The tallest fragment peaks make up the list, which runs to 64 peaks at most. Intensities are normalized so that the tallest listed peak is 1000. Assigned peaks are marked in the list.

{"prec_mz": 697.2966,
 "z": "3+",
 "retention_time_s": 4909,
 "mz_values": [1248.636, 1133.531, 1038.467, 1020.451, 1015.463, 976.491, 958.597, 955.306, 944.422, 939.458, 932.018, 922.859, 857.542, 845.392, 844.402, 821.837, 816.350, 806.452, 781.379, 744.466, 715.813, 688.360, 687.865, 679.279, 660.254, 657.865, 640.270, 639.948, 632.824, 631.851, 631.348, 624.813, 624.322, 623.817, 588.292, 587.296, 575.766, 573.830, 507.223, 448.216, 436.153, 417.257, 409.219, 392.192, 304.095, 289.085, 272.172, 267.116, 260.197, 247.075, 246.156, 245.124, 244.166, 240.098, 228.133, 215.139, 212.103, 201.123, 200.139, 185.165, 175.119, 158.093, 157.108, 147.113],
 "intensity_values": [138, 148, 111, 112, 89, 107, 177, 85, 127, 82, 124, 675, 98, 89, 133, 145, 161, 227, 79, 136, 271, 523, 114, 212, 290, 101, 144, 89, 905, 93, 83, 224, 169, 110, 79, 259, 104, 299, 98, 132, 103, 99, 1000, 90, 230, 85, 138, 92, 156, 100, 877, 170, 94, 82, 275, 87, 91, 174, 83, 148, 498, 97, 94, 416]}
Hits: no confident match
Measured neutral mass: 2088.868 Da

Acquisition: Species in the dataset: Homo sapiens and Mus musculus. Digestion: trypsin. The instrument in this experiment was Q Exactive.